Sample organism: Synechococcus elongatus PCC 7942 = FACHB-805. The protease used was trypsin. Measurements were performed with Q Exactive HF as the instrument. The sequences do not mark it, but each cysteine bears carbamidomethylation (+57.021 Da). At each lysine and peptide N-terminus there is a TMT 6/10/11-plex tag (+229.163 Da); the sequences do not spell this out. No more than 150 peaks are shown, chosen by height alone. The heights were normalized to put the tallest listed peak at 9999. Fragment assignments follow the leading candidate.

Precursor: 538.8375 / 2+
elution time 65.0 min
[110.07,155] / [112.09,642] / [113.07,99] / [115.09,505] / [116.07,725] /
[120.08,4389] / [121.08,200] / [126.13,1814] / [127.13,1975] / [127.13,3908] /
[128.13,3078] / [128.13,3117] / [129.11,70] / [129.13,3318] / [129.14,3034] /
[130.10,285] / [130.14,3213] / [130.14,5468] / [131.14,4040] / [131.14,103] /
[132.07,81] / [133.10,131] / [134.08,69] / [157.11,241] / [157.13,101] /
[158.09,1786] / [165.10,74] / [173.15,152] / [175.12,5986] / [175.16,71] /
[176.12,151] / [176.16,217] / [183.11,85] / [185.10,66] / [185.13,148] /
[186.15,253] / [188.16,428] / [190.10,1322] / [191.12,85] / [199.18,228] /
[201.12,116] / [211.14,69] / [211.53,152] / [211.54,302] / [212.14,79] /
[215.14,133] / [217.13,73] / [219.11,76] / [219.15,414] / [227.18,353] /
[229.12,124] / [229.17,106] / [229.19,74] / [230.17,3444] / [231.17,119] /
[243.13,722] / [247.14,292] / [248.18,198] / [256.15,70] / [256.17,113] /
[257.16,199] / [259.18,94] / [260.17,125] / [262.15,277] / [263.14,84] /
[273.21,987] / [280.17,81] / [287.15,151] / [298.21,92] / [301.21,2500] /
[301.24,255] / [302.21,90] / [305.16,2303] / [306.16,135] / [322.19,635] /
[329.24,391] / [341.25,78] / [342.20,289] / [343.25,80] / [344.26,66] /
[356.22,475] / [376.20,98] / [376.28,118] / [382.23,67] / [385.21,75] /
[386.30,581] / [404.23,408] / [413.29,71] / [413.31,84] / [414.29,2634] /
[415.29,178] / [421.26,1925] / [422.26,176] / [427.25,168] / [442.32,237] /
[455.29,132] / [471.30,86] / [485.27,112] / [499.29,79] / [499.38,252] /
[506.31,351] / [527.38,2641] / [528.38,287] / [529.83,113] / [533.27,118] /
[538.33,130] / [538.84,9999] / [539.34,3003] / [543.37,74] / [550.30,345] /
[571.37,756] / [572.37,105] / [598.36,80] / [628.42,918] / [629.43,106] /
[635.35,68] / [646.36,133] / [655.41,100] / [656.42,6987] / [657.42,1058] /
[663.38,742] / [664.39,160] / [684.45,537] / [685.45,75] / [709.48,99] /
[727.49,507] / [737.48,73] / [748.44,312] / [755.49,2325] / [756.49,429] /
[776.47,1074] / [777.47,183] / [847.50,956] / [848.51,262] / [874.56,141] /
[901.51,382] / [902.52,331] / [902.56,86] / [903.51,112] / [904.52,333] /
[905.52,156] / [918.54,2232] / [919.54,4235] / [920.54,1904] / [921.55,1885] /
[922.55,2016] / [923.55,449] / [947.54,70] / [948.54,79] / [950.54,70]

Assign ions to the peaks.
175.12 → y1 +R
322.19 → y2 +F
421.26 → y3 +V
550.30 → y4 +E
663.38 → y5 +L
776.47 → y6 +I
301.21 → b1 +A
414.29 → b2 +I
527.38 → b3 +L
656.42 → b4 +E
755.49 → b5 +V
157.11 → y1-18
158.09 → y1-17
305.16 → y2-17
404.23 → y3-17
533.27 → y4-17
646.36 → y5-17
737.48 → b5-18
273.21 → a1
386.30 → a2
499.38 → a3
628.42 → a4
727.49 → a5
529.83 → p-18^2
538.84 → p^2
199.18 → IL-28 internal
201.12 → EV-28 internal
215.14 → LE-28 internal
219.15 → VF-28 internal
227.18 → IL internal
229.12 → EV internal
243.13 → LE internal
247.14 → VF internal
342.20 → LEV internal
356.22 → ILE internal
455.29 → ILEV internal
112.09 → imm(R-17)
120.08 → imm(F)
129.11 → imm(R)
230.17 → intact tag
126.13 → reporter ion
127.13 → reporter ion
127.13 → reporter ion
128.13 → reporter ion
128.13 → reporter ion
129.13 → reporter ion
129.14 → reporter ion
130.14 → reporter ion
130.14 → reporter ion
131.14 → reporter ion
131.14 → reporter ion
121.08 → imm(F) M+1
176.12 → y1 M+1
231.17 → intact tag M+1
302.21 → b1 M+1
306.16 → y2-17 M+1
415.29 → b2 M+1
422.26 → y3 M+1
528.38 → b3 M+1
539.34 → p^2 M+1
629.43 → a4 M+1
657.42 → b4 M+1
664.39 → y5 M+1
756.49 → b5 M+1
777.47 → y6 M+1

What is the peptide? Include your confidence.
AILEVFR, 98%
Probable co-eluting peptide: VIELAFR/2 at m/z 538.84, with b2 442.32, y4 506.31, b3 571.37, y5 635.35, b4 684.45, y6 748.44